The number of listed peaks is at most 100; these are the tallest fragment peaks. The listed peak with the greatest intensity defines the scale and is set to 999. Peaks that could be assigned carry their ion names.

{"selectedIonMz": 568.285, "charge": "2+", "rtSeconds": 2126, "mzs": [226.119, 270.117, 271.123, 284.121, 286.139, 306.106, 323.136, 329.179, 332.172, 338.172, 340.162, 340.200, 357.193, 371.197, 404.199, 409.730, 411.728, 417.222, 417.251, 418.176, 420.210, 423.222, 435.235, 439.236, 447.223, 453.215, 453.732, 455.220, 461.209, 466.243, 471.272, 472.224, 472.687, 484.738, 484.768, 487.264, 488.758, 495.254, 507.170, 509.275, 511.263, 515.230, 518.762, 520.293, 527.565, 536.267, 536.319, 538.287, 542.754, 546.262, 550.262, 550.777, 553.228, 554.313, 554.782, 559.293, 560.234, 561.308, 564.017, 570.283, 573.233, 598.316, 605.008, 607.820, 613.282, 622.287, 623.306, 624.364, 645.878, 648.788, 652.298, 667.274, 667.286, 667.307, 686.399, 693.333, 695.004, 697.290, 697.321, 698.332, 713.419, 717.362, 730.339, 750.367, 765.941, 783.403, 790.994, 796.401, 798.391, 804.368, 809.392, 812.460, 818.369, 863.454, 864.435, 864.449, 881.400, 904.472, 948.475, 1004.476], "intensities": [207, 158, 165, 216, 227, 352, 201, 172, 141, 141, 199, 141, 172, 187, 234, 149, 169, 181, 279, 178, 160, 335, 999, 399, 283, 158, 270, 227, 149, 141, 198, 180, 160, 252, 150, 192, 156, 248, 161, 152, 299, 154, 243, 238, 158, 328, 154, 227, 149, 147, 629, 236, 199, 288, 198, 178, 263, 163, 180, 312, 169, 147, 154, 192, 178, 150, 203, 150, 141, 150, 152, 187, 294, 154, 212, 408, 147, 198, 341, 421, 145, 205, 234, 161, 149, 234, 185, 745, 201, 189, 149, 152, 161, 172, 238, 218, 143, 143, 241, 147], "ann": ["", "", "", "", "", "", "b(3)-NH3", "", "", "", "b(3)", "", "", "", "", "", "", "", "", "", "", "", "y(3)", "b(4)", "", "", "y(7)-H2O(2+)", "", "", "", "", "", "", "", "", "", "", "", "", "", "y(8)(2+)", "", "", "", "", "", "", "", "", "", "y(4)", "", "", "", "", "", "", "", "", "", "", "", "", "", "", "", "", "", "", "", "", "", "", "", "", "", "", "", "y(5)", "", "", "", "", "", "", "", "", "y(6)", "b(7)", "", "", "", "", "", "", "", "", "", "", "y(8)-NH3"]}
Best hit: NPQVFDPYR
Confidence in the match: 0.98
PTMs: none; Elemental formula: C52H74N14O15; Matched intensity: 20%; Cleavages seen: 6 of 8; Precursor neutral mass: 1134.555 Da; Order not fixed by the main ion series: P2-Q3, Y8-R9

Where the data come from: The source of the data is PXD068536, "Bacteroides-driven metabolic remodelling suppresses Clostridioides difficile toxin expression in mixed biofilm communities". Material from Phocaeicola dorei CL02T00C15 was analysed. Protein digestion was performed with trypsin. Instrument = timsTOF Pro.